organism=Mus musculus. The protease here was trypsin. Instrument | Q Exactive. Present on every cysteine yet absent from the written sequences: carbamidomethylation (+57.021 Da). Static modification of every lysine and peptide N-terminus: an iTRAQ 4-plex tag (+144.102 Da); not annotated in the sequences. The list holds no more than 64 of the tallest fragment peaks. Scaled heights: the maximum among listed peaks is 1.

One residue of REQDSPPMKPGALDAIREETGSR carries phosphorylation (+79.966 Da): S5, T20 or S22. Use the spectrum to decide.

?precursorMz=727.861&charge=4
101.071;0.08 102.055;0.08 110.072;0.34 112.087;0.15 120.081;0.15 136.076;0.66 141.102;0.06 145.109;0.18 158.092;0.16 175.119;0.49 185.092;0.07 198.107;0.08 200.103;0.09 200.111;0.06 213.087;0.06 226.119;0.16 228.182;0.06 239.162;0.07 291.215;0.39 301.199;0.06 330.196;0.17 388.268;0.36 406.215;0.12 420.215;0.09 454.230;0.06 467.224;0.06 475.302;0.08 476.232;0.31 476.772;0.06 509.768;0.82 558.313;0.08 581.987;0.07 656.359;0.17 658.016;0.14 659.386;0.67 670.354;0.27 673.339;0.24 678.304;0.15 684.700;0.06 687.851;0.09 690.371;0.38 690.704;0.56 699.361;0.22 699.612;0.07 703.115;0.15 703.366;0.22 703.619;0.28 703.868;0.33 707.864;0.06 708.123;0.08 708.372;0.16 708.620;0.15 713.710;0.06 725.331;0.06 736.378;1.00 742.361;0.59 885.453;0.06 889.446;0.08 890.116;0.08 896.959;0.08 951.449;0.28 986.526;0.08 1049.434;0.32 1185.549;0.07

y9^2 at 509.768, y18^3 at 690.371 and y14^2 at 736.378 can be explained by S5 but not by T20. y9^2 at 509.768, y18^3 at 690.371 and y14^2 at 736.378: consistent with S5, not with S22. Site = S5; peptide = REQDS(+79.97)PPMKPGALDAIREETGSR.

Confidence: almost certain, 99%
Peak assignments: {"y1": 175.119, "y4": 420.215, "y6": 678.304, "y9^2": 509.768, "y13^2": 687.851, "y14^2": 736.378, "y15^3": 581.987, "y17^2": 986.526, "y17^3": 658.016, "y18^3": 690.371, "b3": 558.313, "b4": 673.339, "y1-NH3": 158.092, "b5-H3PO4": 742.361, "b9-H3PO4^2": 670.354, "b14-H3PO4^2": 896.959, "precursor-H3PO4^4": 703.366, "internal PGA": 226.119, "internal PGALD": 454.230, "imm. Q": 101.071, "imm. E": 102.055, "imm. R-NH3": 112.087, "intact tag": 145.109, "y18^3 13C": 690.704, "precursor-H3PO4^4 13C": 703.619, "precursor-H3PO4^4 13C2": 703.868}